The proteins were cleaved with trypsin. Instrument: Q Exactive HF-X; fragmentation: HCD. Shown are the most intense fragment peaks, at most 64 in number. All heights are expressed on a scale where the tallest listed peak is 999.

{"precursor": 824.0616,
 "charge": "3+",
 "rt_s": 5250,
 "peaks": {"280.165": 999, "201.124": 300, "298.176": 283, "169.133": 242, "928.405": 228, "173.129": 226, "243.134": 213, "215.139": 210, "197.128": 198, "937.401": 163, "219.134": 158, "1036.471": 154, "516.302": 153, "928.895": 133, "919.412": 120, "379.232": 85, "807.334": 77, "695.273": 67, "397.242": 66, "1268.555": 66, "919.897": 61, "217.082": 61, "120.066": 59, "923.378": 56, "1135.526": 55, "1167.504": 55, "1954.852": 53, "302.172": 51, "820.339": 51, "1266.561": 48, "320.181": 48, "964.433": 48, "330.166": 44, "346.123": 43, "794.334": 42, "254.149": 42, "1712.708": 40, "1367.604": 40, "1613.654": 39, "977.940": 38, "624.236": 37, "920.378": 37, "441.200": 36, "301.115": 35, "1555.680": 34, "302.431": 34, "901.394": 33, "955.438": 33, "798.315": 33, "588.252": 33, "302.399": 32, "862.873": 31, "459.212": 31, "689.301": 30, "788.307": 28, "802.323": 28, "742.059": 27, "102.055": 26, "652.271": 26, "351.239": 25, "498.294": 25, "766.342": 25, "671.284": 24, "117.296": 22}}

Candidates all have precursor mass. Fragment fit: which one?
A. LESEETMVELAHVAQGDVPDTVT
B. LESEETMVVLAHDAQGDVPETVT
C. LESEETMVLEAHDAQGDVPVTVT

C; LESEETMVLEAHDAQGDVPVTVT. Matching b and y ions: 10 for A, 11 for B and 15 for C.

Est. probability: 0.99
Peak assignments:
m/z 280.165: internal-PVT-H2O
m/z 201.124: y2-H2O
m/z 298.176: internal-PVT
m/z 928.405: b17^2+
m/z 243.134: b2
m/z 215.139: a2
m/z 219.134: y2
m/z 516.302: y5
m/z 919.412: b8
m/z 397.242: internal-VPVT
m/z 919.897: b17-NH3^2+
m/z 120.066: y1
m/z 1954.852: b18
m/z 302.172: a3
m/z 820.339: b7
m/z 320.181: y3
m/z 330.166: b3
m/z 346.123: internal-ESE
m/z 977.940: b18^2+
m/z 441.200: b4-H2O
m/z 301.115: internal-QGD
m/z 1555.680: b14
m/z 901.394: b8-H2O
m/z 588.252: b5
m/z 459.212: b4
m/z 689.301: b6
m/z 802.323: b7-H2O
m/z 102.055: y1-H2O
m/z 498.294: y5-H2O
m/z 671.284: b6-H2O